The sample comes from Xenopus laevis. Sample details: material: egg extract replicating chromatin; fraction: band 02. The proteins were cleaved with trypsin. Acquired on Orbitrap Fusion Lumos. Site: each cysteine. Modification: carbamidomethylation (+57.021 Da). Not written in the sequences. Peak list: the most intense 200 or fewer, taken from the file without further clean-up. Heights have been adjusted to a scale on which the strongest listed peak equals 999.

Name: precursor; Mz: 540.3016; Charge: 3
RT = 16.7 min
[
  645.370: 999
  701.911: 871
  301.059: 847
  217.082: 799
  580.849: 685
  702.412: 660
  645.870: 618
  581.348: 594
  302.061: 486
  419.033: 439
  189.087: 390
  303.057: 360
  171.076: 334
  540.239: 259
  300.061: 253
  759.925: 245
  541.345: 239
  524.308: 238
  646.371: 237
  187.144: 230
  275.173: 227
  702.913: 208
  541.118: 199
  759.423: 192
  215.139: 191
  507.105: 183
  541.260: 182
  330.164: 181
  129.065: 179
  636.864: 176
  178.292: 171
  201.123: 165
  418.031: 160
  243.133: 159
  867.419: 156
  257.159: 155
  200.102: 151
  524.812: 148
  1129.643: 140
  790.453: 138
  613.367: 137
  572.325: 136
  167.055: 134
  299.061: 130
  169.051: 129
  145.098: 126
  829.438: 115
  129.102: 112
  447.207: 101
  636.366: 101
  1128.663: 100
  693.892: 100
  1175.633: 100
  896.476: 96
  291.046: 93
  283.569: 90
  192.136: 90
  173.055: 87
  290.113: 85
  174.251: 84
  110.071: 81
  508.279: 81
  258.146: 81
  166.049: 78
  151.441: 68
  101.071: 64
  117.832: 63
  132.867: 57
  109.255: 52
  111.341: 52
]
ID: TDLELTRPPIAHQK
Match confidence: secure, 99%
Competing matches: none in contention
Mods: none; Explained intensity: 56%; Backbone bonds with an ion: 7 of 13; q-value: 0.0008; Measured neutral mass: 1617.883 Da
Identified fragments: [(101.07, "immonium Q"), (110.07, "immonium H"), (129.10, "y1-H2O"), (187.14, "int(LT-CO)"), (189.09, "a2"), (215.14, "int(LT)"), (217.08, "b2"), (243.13, "int(LE)"), (257.16, "y2-H2O"), (258.15, "y2-NH3"), (275.17, "y2"), (330.16, "b3"), (524.31, "y9++"), (524.81, "y9++ 13C"), (572.33, "y10-NH3++"), (580.85, "y10++"), (581.35, "y10++ 13C"), (636.37, "y11-H2O++"), (636.86, "y11-NH3++"), (645.37, "y11++"), (645.87, "y11++ 13C"), (646.37, "y11++ 13C2"), (701.91, "y12++"), (702.41, "y12++ 13C"), (702.91, "y12++ 13C2"), (759.42, "y13++"), (759.93, "y13++ 13C"), (790.45, "y7"), (829.44, "b7")]